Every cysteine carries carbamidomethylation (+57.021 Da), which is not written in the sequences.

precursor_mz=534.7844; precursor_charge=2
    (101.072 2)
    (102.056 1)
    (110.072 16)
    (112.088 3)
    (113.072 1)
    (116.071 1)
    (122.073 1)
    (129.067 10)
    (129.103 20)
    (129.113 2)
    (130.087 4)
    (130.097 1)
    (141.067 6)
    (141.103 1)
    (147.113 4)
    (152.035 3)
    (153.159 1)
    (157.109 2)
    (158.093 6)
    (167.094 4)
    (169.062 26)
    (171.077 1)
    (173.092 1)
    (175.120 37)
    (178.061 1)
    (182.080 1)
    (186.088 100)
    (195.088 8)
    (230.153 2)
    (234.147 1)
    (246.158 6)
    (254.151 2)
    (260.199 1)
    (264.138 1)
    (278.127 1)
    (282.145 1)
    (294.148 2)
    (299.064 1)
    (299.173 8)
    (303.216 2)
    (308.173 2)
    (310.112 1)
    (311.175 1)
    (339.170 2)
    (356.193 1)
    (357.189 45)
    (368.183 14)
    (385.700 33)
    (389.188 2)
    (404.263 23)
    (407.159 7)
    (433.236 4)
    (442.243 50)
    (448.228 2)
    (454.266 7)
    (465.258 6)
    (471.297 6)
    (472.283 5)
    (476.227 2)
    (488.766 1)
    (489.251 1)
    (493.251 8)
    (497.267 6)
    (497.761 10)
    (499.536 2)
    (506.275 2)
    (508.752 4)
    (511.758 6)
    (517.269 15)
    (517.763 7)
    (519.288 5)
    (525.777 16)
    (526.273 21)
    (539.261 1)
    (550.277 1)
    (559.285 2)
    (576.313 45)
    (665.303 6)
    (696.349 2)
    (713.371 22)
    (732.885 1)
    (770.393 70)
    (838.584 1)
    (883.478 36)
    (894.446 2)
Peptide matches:
  GQLGHGDTKR (almost certain, 99%)
Mods: none
Chemical formula: C43H73N17O15
Bonds covered: 9 of 9
Stretches of unproven order: none
Labelled peaks:
immonium Q: 101.072
immonium H: 110.072
immonium R-NH3: 112.088
immonium R: 129.113
y1-H2O: 157.109
a2: 158.093
int(GH-CO): 167.094
b2-NH3: 169.062
y1: 175.120
b2: 186.088
int(GH): 195.088
int(TK): 230.153
b3-NH3: 282.145
b3: 299.173
y2: 303.216
int(LGH): 308.173
b4-NH3: 339.170
b4: 356.193
y6++: 357.189
y7++: 385.700
y3: 404.263
y8-H2O++: 433.236
y8++: 442.243
a5: 465.258
b5-NH3: 476.227
b5: 493.251
y9-H2O++: 497.267
y9-NH3++: 497.761
y9++: 506.275
y4: 519.288
p-H2O++: 525.777
p-NH3++: 526.273
b6: 550.277
y5-NH3: 559.285
y5: 576.313
b7: 665.303
y6-NH3: 696.349
y6: 713.371
y7: 770.393
y8: 883.478
b9: 894.446

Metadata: The sample was sourced from Homo sapiens. Sample details: material: cell line; strain: TYKNU. The digest was prepared with trypsin. Frag. method: HCD.